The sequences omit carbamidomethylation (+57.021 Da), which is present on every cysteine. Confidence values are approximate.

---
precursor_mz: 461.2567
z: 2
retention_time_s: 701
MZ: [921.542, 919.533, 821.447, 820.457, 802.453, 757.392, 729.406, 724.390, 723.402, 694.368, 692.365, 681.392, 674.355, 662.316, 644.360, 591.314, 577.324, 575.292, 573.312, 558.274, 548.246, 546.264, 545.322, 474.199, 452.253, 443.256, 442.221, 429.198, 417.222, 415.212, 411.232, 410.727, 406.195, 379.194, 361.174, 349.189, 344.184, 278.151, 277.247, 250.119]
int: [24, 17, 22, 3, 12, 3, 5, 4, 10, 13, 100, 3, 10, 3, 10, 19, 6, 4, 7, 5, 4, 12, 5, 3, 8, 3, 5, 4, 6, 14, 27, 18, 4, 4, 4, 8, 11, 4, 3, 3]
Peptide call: TKTEIAMK (very high)
Mods: none; Theoretical neutral mass: 920.5001 Da; Explained intensity: 48%; Bond coverage: 5 of 7; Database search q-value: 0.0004; Source protein: Acetate--CoA ligase (Fjoh_2859, A5FFY2); Species: Flavobacterium johnsoniae
Fragment annotation: 278.151 y2, 349.189 y3, 591.314 y5, 692.365 y6, 820.457 y7, 410.727 y7²⁺, 644.360 b6, 573.312 y5-H2O, 674.355 y6-H2O, 802.453 y7-H2O, 757.392 b7-H2O, 379.194 b7-H2O²⁺, 452.253 precursor-H2O²⁺

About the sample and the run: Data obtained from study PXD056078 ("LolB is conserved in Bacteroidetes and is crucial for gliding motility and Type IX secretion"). The biological material was derived from Flavobacterium johnsoniae. Protease used: trypsin. Instrument used: timsTOF Pro.